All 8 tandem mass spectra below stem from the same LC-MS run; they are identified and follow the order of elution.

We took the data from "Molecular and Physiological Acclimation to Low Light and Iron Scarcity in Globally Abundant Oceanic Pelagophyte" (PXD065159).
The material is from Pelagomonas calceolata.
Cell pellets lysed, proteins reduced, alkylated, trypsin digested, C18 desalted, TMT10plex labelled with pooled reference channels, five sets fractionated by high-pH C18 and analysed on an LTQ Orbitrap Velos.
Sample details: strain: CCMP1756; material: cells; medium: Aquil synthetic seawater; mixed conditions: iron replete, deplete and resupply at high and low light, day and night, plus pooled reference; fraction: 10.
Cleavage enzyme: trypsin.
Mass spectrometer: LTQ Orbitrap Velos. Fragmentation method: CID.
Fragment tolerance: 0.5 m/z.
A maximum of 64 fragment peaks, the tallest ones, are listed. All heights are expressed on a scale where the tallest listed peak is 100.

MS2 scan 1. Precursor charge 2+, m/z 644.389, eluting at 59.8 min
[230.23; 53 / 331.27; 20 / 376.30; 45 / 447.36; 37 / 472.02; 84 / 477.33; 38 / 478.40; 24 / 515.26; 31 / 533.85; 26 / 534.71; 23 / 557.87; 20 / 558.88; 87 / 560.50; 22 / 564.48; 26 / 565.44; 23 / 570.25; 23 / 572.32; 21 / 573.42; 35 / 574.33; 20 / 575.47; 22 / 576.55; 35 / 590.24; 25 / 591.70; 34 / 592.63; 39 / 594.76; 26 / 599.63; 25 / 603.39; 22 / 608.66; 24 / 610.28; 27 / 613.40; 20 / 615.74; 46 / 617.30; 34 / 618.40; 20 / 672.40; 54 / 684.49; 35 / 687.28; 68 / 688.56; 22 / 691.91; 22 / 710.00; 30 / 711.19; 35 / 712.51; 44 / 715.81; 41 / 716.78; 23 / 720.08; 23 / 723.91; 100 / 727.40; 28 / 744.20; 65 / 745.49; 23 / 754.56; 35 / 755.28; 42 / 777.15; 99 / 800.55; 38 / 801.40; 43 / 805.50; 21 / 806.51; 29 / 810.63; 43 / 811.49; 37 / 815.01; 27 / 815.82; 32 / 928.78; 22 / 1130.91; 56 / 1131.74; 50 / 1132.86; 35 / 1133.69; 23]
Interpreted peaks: b1 (331.27), y1 (376.30), y2 (477.33), y3 (576.55), b4 (712.51), y5 (810.63)
Interpretation: (tmt)-TFSFVTK(tmt) (99%)
Modified residues: a TMT 6/10/11-plex tag on the N-terminus and a TMT 6/10/11-plex tag on K7
Chemical formula: C56[13C]8H100N10[15N]2O15
Monoisotopic mass: 1286.7640 Da

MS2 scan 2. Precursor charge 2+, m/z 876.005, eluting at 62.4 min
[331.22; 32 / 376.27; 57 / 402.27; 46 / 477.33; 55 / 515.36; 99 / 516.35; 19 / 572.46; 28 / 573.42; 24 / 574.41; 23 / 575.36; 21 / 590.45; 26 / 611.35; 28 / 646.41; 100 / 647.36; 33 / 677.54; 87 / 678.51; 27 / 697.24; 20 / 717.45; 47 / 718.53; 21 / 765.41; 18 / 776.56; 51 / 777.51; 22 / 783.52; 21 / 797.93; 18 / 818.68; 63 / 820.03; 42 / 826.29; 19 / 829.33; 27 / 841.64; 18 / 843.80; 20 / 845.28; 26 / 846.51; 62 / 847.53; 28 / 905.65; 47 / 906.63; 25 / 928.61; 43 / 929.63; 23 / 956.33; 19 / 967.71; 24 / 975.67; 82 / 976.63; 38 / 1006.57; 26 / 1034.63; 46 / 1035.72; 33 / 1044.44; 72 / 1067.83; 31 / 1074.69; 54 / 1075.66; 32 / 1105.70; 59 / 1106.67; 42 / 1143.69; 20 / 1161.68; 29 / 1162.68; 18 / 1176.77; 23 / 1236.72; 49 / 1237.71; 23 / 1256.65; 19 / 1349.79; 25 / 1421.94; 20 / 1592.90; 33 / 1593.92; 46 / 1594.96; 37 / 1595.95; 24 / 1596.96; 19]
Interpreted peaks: b1 (331.22), y1 (376.27), b2 (402.27), y2 (477.33), b3 (515.36), b3 iso1 (516.35), y3-H2O (572.46), y3 (590.45), b4 (646.41), b4 iso1 (647.36), y4 (677.54), y4 iso1 (678.51), b5 (717.45), b5 iso1 (718.53), y5 (776.56), y5 iso1 (777.51), b6 (846.51), b6 iso1 (847.53), y6 (905.65), y6 iso1 (906.63), b7 (975.67), b7 iso1 (976.63), y7 (1034.63), y7 iso1 (1035.72), b8 (1074.69), b8 iso1 (1075.66), y8 (1105.70), y8 iso1 (1106.67), b9-H2O (1143.69), b9 (1161.68), b9 iso1 (1162.68), y9 (1236.72), y9 iso1 (1237.71), b10-H2O (1256.65), y10 (1349.79)
Interpretation: (tmt)-TALMAEEVSLTK(tmt) (99%)
Modified residues: a TMT 6/10/11-plex tag on the N-terminus and a TMT 6/10/11-plex tag on K12
Chemical formula: C71[13C]8H137N15[15N]2O24S
Monoisotopic mass: 1749.9952 Da

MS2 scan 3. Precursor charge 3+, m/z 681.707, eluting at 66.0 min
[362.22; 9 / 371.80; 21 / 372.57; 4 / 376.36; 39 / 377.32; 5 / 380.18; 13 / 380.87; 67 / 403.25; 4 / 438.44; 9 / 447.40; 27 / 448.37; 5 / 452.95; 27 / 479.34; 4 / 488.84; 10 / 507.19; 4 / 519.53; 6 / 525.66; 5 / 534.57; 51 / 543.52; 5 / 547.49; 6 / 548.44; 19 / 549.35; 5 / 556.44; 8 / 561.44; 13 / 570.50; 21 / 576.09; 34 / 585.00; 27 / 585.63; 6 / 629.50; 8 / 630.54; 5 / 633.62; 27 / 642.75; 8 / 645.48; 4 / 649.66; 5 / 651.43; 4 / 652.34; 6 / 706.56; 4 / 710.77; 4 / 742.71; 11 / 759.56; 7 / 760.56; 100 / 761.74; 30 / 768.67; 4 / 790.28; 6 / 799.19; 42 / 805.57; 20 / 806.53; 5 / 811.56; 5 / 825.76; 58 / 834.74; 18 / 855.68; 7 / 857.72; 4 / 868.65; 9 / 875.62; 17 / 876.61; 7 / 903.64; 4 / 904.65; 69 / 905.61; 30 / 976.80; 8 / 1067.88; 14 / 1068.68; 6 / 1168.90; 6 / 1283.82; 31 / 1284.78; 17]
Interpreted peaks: y1 (376.36), y1 iso1 (377.32), y5^2+ (380.87), y6^2+ (438.44), y2 (447.40), y2 iso1 (448.37), b6^2+ (452.95), y7^2+ (488.84), b7^2+ (534.57), b3 (543.52), y3 (548.44), y3 iso1 (549.35), y8-H2O^2+ (561.44), y8^2+ (570.50), b8-H2O^2+ (576.09), b8^2+ (585.00), b9-H2O^2+ (633.62), b9^2+ (642.75), y4-H2O (645.48), y5 (760.56), y5 iso1 (761.74), b12^2+ (799.19), b5 (805.57), b5 iso1 (806.53), b13-H2O^2+ (825.76), b13^2+ (834.74), y6 (875.62), b6 (904.65), b6 iso1 (905.61), b9 (1283.82), b9 iso1 (1284.78)
Interpretation: (tmt)-TVIDFVYTDPDTAK(tmt) (99%)
Modified residues: a TMT 6/10/11-plex tag on the N-terminus and a TMT 6/10/11-plex tag on K14
Chemical formula: C88[13C]8H149N17[15N]2O29
Monoisotopic mass: 2042.0978 Da

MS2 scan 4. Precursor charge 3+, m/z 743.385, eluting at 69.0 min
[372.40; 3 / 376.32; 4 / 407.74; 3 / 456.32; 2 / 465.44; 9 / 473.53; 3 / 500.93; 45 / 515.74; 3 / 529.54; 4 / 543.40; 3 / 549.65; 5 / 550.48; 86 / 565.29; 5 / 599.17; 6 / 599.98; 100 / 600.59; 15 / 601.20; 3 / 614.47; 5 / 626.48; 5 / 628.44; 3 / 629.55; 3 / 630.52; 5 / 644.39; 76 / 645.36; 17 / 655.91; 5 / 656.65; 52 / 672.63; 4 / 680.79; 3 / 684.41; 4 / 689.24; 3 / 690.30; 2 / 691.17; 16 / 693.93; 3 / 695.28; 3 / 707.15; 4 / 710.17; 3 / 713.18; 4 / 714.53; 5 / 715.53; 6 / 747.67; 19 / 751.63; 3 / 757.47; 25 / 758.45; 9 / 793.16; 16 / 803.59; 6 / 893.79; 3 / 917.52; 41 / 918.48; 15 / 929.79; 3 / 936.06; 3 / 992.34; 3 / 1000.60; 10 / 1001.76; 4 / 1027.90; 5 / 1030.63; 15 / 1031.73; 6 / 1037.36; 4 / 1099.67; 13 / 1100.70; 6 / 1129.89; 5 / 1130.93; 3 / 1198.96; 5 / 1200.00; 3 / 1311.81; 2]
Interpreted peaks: b7^2+ (465.44), b8^2+ (500.93), y9^2+ (515.74), b3 (543.40), b9^2+ (550.48), y10^2+ (565.29), b10^2+ (599.98), b4 (614.47), y6 (644.39), y6 iso1 (645.36), b11^2+ (656.65), a5 (715.53), y7 (757.47), y7 iso1 (758.45), b13^2+ (793.16), y8 (917.52), y8 iso1 (918.48), b8 (1000.60), b8 iso1 (1001.76), y9 (1030.63), y9 iso1 (1031.73), b9 (1099.67), b9 iso1 (1100.70), b11 (1311.81)
Interpretation: (tmt)-EAIAEADAVVLC(cam)LPDDAAR (99%)
Modified residues: a TMT 6/10/11-plex tag on the N-terminus and carbamidomethylation on C12
Chemical formula: C92[13C]4H159N24[15N]O33S
Monoisotopic mass: 2227.1357 Da

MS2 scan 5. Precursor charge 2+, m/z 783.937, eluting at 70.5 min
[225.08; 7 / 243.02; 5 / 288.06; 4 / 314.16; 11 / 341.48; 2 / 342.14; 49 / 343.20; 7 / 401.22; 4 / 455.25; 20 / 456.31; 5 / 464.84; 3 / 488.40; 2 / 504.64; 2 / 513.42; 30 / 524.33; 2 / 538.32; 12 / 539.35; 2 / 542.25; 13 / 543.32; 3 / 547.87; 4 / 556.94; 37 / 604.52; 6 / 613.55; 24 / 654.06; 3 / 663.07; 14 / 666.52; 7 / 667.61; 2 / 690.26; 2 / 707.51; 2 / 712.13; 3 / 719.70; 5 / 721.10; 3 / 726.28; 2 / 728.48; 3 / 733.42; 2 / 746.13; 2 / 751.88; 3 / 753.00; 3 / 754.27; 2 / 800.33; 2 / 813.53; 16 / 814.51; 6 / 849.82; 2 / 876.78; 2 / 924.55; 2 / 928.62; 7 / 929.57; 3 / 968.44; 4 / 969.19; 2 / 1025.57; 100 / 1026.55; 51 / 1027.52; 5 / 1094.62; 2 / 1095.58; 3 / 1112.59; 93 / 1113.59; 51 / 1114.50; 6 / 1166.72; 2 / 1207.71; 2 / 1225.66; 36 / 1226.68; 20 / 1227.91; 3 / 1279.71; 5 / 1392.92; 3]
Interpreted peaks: b2-H2O (225.08), b2 (243.02), y2 (288.06), a3 (314.16), b3 (342.14), y3 (401.22), b4 (455.25), b4 iso1 (456.31), y7^2+ (464.84), y8^2+ (513.42), b5-H2O (524.33), y4 (538.32), y4 iso1 (539.35), b5 (542.25), b5 iso1 (543.32), y9^2+ (556.94), y10^2+ (613.55), y11^2+ (663.07), y5 (666.52), y5 iso1 (667.61), b7 (754.27), y6 (813.53), y6 iso1 (814.51), y7 (928.62), y7 iso1 (929.57), y8 (1025.57), y8 iso1 (1026.55), y9-H2O (1094.62), y9-NH3 (1095.58), y9 (1112.59), y9 iso1 (1113.59), b10 (1166.72), y10-H2O (1207.71), y10 (1225.66), y10 iso1 (1226.68), b11 (1279.71), b12 (1392.92)
Interpretation: (ac)-SLVISPDFQHILR (99%)
Modified residues: acetylation on the N-terminus
Chemical formula: C72H115N19O20
Monoisotopic mass: 1565.8566 Da

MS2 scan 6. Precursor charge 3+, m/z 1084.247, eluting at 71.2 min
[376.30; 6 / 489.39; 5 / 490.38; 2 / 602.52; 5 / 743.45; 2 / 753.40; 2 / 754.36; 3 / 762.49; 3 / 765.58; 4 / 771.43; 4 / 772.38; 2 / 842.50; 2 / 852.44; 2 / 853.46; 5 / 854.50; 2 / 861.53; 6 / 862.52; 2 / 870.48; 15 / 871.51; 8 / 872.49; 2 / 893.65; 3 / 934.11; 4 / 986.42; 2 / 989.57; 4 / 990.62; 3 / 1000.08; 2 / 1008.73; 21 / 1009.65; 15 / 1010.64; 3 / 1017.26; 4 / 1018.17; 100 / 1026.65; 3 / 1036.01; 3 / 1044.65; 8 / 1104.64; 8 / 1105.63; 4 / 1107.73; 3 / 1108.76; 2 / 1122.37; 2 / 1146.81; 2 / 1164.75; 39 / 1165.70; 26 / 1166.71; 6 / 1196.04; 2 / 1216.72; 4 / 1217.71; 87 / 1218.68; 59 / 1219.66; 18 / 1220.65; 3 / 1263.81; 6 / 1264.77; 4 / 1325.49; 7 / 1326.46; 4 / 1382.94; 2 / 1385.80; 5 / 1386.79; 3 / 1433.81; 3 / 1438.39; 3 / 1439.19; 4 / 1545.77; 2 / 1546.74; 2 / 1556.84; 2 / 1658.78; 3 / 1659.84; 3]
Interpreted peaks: y1 (376.30), y2 (489.39), y2 iso1 (490.38), y3 (602.52), b4 (762.49), y4 (765.58), b5 (861.53), b5 iso1 (862.52), y5 (893.65), b6 (989.57), y6 (1008.73), y6 iso1 (1009.65), b7 (1104.64), b7 iso1 (1105.63), y7 (1107.73), y7 iso1 (1108.76), y8-H2O (1146.81), y8 (1164.75), y8 iso1 (1165.70), b8 (1217.71), b8 iso1 (1218.68), y9 (1263.81), y9 iso1 (1264.77), b10 (1385.80), b10 iso1 (1386.79), y11 (1433.81), b12 (1556.84)
Interpretation: (tmt)-FQEQVQDIPAGNTC(cam)GLVGVDQYLLK(tmt) (99%)
Modified residues: a TMT 6/10/11-plex tag on the N-terminus, carbamidomethylation on C14 and a TMT 6/10/11-plex tag on K25
Chemical formula: C139[13C]8H234N34[15N]2O44S
Monoisotopic mass: 3249.7109 Da

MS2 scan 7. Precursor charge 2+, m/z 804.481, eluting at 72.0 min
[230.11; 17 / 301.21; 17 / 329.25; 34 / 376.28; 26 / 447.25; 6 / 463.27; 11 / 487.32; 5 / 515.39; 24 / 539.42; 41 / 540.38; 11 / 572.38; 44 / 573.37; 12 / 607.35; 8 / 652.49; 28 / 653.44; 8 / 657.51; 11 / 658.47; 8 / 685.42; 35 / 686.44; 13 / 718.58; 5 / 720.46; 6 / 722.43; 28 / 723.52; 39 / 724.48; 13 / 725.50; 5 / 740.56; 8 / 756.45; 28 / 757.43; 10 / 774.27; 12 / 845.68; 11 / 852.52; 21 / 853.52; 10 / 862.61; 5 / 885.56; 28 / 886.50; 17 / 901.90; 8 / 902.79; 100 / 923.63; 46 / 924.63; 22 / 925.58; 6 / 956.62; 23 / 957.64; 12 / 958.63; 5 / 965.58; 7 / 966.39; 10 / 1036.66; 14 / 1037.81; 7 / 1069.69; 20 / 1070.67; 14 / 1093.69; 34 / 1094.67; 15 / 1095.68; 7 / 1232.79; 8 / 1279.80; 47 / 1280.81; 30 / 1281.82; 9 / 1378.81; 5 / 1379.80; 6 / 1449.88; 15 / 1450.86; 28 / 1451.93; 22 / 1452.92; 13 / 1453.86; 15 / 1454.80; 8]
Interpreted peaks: a1 (301.21), b1 (329.25), y1 (376.28), a2 (487.32), b2 (515.39), y2 (539.42), y2 iso1 (540.38), b3 (572.38), b3 iso1 (573.37), y3 (652.49), y3 iso1 (653.44), a4 (657.51), b4 (685.42), b4 iso1 (686.44), y4 (723.52), y4 iso1 (724.48), b5 (756.45), b5 iso1 (757.43), y5 (852.52), y5 iso1 (853.52), b6 (885.56), b6 iso1 (886.50), y6 (923.63), y6 iso1 (924.63), b7 (956.62), b7 iso1 (957.64), y7 (1036.66), y7 iso1 (1037.81), b8 (1069.69), b8 iso1 (1070.67), y8 (1093.69), y8 iso1 (1094.67), b9 (1232.79), y9 (1279.80), y9 iso1 (1280.81)
Interpretation: (tmt)-VWGIAEALYK(tmt) (99%)
Modified residues: a TMT 6/10/11-plex tag on the N-terminus and a TMT 6/10/11-plex tag on K10
Chemical formula: C72[13C]8H124N14[15N]2O18
Monoisotopic mass: 1606.9489 Da

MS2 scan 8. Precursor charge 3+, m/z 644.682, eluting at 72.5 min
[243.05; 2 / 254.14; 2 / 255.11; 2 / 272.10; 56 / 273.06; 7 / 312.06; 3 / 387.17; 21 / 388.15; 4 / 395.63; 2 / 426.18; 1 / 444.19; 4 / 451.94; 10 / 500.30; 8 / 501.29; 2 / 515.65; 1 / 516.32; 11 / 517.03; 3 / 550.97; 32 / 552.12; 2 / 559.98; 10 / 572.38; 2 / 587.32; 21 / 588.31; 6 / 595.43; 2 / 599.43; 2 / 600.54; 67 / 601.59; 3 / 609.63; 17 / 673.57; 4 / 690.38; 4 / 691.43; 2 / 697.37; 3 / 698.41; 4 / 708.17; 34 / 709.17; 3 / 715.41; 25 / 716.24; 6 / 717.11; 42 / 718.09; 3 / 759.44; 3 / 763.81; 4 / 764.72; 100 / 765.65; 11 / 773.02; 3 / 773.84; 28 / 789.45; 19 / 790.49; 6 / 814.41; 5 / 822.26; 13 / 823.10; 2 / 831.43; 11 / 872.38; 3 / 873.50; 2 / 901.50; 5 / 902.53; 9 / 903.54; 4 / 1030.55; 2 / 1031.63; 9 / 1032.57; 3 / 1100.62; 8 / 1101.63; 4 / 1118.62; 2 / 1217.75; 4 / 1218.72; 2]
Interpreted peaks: y2 (272.10), y3 (387.17), y3 iso1 (388.15), y4 (500.30), y4 iso1 (501.29), b8-H2O^2+ (550.97), b8^2+ (559.98), y5 (587.32), y5 iso1 (588.31), b9-H2O^2+ (600.54), b9^2+ (609.63), b10^2+ (673.57), b4 (690.38), b4 iso1 (691.43), y6-H2O (697.37), y6-NH3 (698.41), b11-H2O^2+ (708.17), y6 (715.41), y6 iso1 (716.24), b11^2+ (717.11), b12-H2O^2+ (764.72), b12^2+ (773.84), b5 (789.45), b5 iso1 (790.49), y7 (814.41), b13^2+ (831.43), y8 (901.50), b6 (902.53), b6 iso1 (903.54), y9 (1030.55), b7 (1031.63), b7 iso1 (1032.57), b8-H2O (1100.62), b8-H2O iso1 (1101.63), b8 (1118.62), b9 (1217.75), b9 iso1 (1218.72)
Interpretation: (tmt)-LDTMVLESVQSIDPR (99%)
Modified residues: a TMT 6/10/11-plex tag on the N-terminus
Chemical formula: C80[13C]4H143N20[15N]O28S
Monoisotopic mass: 1931.0237 Da